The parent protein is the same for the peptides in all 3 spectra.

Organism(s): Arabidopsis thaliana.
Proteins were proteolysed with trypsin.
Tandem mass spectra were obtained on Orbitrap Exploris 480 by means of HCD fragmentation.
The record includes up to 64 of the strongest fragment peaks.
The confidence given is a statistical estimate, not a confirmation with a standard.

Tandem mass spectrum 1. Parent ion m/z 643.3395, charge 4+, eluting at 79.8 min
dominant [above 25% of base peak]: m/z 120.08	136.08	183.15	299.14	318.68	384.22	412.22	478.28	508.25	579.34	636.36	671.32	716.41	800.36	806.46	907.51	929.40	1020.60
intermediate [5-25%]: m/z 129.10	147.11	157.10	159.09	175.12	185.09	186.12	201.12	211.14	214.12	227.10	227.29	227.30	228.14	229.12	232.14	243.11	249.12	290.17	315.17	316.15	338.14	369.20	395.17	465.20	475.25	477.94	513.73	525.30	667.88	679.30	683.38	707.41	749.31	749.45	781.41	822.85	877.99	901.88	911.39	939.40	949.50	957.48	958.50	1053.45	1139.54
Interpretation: AGHELYEEPLPSGGIITGIGPIHGR
Probability: 99%
Annotated peaks: y15++ 716.41, b8+ 929.40, y9+ 907.51, y6+ 636.36, y8+ 806.46, y10+ 1020.60, int PSGGI 412.22, b6+ 671.32, b7+ 800.36, int PL-CO 183.15, b5+ 508.25, y5+ 579.34, immonium Y 136.08, int PSGG 299.14, y6++ 318.68, y15+++ M+1 478.28, b9++ 513.73, b4+ 395.17, y3+ 369.20, int EP 227.10, y15+++ 477.94, y14++ 667.88, int PS-CO 157.10, y2+ 232.14, b8++ 465.20, int PSGGII 525.30, b10+ 1139.54, int PL 211.14, y1+ 175.12, y15-H2O++ 707.41, y5++ 290.17, y7+ 749.45, int GGI 228.14, int PS 185.09, b8-H2O+ 911.39, int SGGI 315.17

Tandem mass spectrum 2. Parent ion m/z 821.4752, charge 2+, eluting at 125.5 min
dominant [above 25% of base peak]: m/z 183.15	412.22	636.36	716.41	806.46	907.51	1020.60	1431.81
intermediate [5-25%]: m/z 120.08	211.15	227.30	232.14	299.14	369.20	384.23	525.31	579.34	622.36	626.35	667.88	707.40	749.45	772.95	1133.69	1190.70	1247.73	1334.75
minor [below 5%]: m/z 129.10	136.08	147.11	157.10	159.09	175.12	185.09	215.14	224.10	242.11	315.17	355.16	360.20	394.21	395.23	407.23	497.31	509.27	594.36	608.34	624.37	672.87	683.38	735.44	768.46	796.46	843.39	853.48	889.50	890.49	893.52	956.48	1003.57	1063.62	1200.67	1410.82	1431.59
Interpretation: PLPSGGIITGIGPIHGR
Probability: 99%
Annotated peaks: y15++ 716.41, y9+ 907.51, y10+ 1020.60, y15+ 1431.81, y8+ 806.46, y6+ 636.36, a2+ 183.15, int PSGGI 412.22, b2+ 211.15, y13+ 1247.73, y14+ 1334.75, int PSGGII 525.31, int PSGG 299.14, y16++ 772.95, y12+ 1190.70, y2+ 232.14, y11+ 1133.69, y3+ 369.20, y7+ 749.45, y5+ 579.34, y15-H2O++ 707.40, b7+ 622.36, y14++ 667.88, int PS 185.09, int PSG 242.11, int PS-CO 157.10, b8+ 735.44, a7+ 594.36, y1+ 175.12, b6+ 509.27, int SGGI 315.17, b15+ 1410.82, b10+ 893.52, y13++ 624.37, b12+ 1063.62, int PSG-H2O 224.10, y10-NH3+ 1003.57, y9-NH3+ 890.49, y9-H2O+ 889.50, b4+ 395.23, int IT 215.14

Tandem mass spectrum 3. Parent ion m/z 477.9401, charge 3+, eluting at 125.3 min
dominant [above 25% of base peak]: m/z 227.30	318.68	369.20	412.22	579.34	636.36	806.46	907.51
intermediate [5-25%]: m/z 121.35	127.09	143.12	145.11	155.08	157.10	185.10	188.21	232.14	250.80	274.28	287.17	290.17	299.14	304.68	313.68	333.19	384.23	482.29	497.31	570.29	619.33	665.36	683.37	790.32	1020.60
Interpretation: PSGGIITGIGPIHGR
Probability: 99%
Annotated peaks: y6+ 636.36, y6++ 318.68, y8+ 806.46, y5+ 579.34, b5+ 412.22, y9+ 907.51, y3+ 369.20, a2+ 157.10, b8+ 683.37, b4+ 299.14, y2+ 232.14, y4+ 482.29, y10+ 1020.60, a5+ 384.23, y5++ 290.17, int GP-CO 127.09, b8-H2O+ 665.36, int GP 155.08, y3++ 185.10, y6-NH3+ 619.33

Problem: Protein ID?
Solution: Methylcrotonoyl-CoA carboxylase beta chain, mitochondrial (MCCB, Q9LDD8).

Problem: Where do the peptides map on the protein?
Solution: AGHELYEEPLPSGGIITGIGPIHGR (123-147), PLPSGGIITGIGPIHGR (131-147), PSGGIITGIGPIHGR (133-147).

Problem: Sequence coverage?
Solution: Together they cover 25 out of 587 residues (4%).